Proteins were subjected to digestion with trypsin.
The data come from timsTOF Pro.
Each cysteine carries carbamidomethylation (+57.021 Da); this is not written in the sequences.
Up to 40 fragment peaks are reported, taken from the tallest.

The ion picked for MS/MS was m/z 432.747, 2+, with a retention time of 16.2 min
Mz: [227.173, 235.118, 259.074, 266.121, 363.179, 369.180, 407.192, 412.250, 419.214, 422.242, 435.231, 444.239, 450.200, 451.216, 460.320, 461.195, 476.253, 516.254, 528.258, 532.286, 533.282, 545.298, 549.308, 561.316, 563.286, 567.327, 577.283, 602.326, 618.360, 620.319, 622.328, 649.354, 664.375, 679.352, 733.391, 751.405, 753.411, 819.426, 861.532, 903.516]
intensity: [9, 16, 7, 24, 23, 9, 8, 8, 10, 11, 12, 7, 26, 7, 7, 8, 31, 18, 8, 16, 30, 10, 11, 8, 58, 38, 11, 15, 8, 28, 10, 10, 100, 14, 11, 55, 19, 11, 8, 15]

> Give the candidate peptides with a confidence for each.
ISPHQLGL, confident

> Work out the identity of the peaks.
[(412.250, "y4-H2O"), (435.231, "b4"), (533.282, "internal PHQLG"), (563.286, "b5"), (567.327, "y5"), (664.375, "y6"), (733.391, "b7"), (751.405, "y7")]

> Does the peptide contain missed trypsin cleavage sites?
None present.

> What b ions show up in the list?
b4, b5 and b7.